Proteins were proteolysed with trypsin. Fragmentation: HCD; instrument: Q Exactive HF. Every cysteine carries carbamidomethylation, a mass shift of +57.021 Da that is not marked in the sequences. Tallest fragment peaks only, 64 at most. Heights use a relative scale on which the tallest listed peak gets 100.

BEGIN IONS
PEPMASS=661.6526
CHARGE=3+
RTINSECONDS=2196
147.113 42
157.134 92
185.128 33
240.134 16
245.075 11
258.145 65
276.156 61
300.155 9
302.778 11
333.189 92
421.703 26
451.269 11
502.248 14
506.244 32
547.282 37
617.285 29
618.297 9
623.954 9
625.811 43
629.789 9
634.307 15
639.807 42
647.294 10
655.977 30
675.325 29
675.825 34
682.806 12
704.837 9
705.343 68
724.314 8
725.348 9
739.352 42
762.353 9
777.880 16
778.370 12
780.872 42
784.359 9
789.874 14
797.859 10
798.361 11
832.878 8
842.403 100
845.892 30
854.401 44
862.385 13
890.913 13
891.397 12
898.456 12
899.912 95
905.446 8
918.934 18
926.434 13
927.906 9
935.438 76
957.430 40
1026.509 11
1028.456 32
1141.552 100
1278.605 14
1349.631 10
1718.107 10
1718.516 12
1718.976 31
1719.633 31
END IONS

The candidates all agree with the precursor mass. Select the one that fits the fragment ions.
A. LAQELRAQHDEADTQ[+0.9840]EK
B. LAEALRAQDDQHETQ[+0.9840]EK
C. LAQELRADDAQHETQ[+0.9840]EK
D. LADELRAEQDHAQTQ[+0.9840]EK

Candidate D: LADELRAEQDHAQTQ[+0.9840]EK.

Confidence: secure
Peak assignments: 147.113 y1 | 276.156 y2 | 506.244 y4 | 634.307 y5 | 705.343 y6 | 842.403 y7 | 421.703 y7++ | 957.430 y8 | 777.880 y13++ | 899.912 y15++ | 935.438 y16++ | 623.954 y16+++ | 185.128 b2 | 300.155 b3 | 898.456 b8 | 1026.509 b9 | 1141.552 b10 | 1278.605 b11 | 639.807 b11++ | 1349.631 b12 | 675.325 b12++ | 739.352 b13++ | 789.874 b14++ | 854.401 b15++ | 918.934 b16++ | 258.145 y2-H2O | 617.285 y5-NH3 | 890.913 y15-H2O++ | 891.397 y15-NH3++ | 926.434 y16-H2O++ | 780.872 b14-H2O++ | 845.892 b15-NH3++ | 157.134 a2 | 655.977 precursor-NH3+++ | 245.075 DE internal | 675.825 b12++ isotope